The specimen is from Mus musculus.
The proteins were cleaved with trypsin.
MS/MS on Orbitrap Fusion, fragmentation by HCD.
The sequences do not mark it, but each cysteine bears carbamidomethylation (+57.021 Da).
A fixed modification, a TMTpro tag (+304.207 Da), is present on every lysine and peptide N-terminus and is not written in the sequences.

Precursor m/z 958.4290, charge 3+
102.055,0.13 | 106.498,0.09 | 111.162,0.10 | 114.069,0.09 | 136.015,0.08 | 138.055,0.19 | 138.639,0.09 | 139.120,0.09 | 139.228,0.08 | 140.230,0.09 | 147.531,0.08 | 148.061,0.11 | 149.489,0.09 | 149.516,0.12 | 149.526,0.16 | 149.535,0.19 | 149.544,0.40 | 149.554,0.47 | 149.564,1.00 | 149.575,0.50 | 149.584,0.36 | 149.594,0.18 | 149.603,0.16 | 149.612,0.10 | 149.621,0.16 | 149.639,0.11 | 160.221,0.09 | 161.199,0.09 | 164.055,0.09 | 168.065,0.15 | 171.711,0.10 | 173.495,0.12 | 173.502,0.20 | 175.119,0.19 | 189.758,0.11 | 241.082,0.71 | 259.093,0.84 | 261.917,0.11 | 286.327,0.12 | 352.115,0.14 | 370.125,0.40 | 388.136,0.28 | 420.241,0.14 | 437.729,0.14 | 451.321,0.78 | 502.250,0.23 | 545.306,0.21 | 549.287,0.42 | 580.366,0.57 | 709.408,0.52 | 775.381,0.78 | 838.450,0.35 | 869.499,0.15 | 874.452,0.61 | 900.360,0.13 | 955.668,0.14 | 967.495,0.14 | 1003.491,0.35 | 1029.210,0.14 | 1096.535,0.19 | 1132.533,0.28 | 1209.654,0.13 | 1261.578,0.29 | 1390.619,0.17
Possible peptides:
1. DEPEVEEEEEEEEEEEEK (confidence 0.99)
Error: +0.3 ppm; Intensity explained: 41%; Cleavages seen: 14 of 17; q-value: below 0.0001; Protein's organism: Mus musculus; Neutral mass: 2872.265 Da
Fragment ions:
m/z 102.055: Imm-E
m/z 370.125: int EEE-H2O
m/z 388.136: int EEE
m/z 420.241: b(1)
m/z 451.321: y(1)
m/z 549.287: b(2)
m/z 580.366: y(2)
m/z 709.408: y(3)
m/z 775.381: b(4)
m/z 838.450: y(4)
m/z 874.452: b(5)
m/z 967.495: y(5)
m/z 1003.491: b(6)
m/z 1096.535: y(6)
m/z 1132.533: b(7)
m/z 1261.578: b(8)
m/z 1390.619: b(9)